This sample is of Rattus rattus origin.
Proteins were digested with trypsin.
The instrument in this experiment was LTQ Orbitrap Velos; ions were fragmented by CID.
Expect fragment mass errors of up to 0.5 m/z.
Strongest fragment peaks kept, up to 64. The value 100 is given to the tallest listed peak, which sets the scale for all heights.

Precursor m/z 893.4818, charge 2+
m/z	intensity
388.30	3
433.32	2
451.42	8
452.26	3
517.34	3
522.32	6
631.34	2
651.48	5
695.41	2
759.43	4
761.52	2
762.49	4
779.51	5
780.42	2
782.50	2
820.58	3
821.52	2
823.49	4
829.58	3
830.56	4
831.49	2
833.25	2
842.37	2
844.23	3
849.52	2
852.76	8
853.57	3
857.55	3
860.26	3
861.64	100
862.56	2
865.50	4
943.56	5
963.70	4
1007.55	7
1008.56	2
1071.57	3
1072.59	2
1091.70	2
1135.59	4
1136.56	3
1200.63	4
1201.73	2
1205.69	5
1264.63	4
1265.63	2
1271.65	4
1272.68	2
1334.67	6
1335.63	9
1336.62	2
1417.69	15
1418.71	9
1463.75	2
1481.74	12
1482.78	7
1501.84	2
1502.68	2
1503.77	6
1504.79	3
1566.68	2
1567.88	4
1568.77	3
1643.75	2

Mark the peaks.
y1 +K[iTRAQ8plex] 451.42
y2 +A 522.32
y3 +E 651.48
y4 +Q 779.51
y6 +AL 963.70
y7 +Q 1091.70
y8 +N 1205.69
y9 +E 1334.67
b4 823.49
b6 +AL 1007.55
b7 +Q 1135.59
b8 +E 1264.63
b9 +A 1335.63
y4-H2O 761.52
y4-NH3 762.49
y4 isotope 780.42
b6 isotope 1008.56
b7 isotope 1136.56
b8 isotope 1265.63
b9 isotope 1336.62

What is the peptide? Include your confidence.
[iTRAQ8plex]-M[Oxidation]ENQALQEAK[iTRAQ8plex] [almost certain, 99%]

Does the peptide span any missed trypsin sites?
No.

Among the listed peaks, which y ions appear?
y1, y2, y3, y4, y6, y7, y8 and y9.

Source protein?
Brefeldin A-inhibited guanine nucleotide-exchange protein 1 (Arfgef1, D4A631, Rattus norvegicus), residues 209 to 218 (other genes whose proteins hold it: 1).

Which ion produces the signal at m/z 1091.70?
m/z 1091.70 corresponds to y7, i.e. the last 7 residues (QALQEAK), charge 1+.